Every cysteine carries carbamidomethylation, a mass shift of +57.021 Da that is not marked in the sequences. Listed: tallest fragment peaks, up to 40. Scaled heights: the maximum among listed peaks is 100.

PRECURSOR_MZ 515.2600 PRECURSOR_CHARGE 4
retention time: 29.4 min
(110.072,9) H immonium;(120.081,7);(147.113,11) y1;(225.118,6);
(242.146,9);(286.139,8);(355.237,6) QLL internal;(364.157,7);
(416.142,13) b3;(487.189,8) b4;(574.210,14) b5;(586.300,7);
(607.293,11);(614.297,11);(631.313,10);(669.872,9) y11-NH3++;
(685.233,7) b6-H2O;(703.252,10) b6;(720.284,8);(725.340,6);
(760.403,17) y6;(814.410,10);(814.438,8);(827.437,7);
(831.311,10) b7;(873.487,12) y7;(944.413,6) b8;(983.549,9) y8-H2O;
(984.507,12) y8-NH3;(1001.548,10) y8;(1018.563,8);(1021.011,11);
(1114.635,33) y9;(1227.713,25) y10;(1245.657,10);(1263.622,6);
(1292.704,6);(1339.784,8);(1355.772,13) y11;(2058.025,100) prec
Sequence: M[+15.9949]MHASEQLLQIHYEALK (prob. 65%) or MM[+15.9949]HASEQLLQIHYEALK (prob. 35%)

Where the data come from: The sample under study is from Schistosoma haematobium. First in-depth proteomic characterisation of Schistosoma haematobium extracts that interact with the host: adult excretory/secretory products, adult tegument, egg excretory/secretory products and soluble egg antigens. Adult ES, tegument and egg ES were fractionated by OFFGEL electrophoresis into 24 fractions per replicate, while soluble egg antigen samples were digested in solution; numbers of replicates differ between extracts. Conditions of this sample: strain: Egyptian strain. The digestion used trypsin. Measurements were performed with TripleTOF 5600 as the instrument.